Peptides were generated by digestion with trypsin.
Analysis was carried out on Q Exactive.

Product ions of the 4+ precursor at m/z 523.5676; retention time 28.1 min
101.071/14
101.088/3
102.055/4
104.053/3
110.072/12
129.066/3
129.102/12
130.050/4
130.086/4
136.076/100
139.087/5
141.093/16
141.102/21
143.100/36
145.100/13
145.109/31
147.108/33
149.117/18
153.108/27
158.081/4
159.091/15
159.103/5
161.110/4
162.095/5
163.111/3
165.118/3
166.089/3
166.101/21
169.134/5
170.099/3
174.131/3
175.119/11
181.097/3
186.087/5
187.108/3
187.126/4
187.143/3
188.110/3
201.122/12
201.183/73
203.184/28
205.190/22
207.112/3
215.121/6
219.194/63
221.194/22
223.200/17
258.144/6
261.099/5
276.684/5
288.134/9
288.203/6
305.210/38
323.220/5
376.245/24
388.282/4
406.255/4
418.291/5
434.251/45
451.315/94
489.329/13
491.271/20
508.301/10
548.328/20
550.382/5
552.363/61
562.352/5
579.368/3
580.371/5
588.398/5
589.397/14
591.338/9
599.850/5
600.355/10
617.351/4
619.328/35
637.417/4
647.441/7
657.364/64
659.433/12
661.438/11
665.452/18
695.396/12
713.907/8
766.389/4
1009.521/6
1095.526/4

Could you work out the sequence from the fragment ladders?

Precursor m/z 523.5676 at 4+ works out to 2090.241 Da neutral mass.

The y ions, taken from the C-terminus, build up from water plus a proton (19.018):
y1 451.315: +432.297 = K(+304.21)
y2 552.363: +101.048 = T
y3 665.452: +113.089 = L/I
MH+ - last y ion: 1425.80 = a gap (residues unknown)

b ions in order from the N-terminus, measured from a proton (1.007):
b1 434.251: +433.244 = E with the terminal +304.21
b2 491.271: +57.020 = G
b3 619.328: +128.057 = Q
b4 766.389: +147.061 = F

Given the precursor mass, the b ion at 766.389 and the y ion at 665.452 break bonds that are 660.41 apart: a gap (residues unknown)

These steps get as far as [iTRAQ8plex]-EGQF[gap 660.41]LTK[iTRAQ8plex], leaving the gaps open. L = Leu or Ile.

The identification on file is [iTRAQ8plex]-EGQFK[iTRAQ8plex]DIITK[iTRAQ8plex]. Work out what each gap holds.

660.41 = K[iTRAQ8plex]DI (calculated 660.411)
The peptide's calculated mass is 2090.250 Da.

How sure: 99%
Ions assigned: 451.315: y1 +K[iTRAQ8plex] | 552.363: y2 +T | 276.684: y2^2+ | 665.452: y3 +I | 434.251: b1 +[iTRAQ8plex]-E | 491.271: b2 +G | 619.328: b3 +Q | 766.389: b4 +F | 599.850: b5^2+ +K[iTRAQ8plex] | 657.364: b6^2+ +D | 713.907: b7^2+ +I | 647.441: y3-H2O | 406.255: a1 | 591.338: a3 | 695.396: internal-FK[iTRAQ8plex]D | 101.071: imm Q | 102.055: imm E | 305.210: whole tag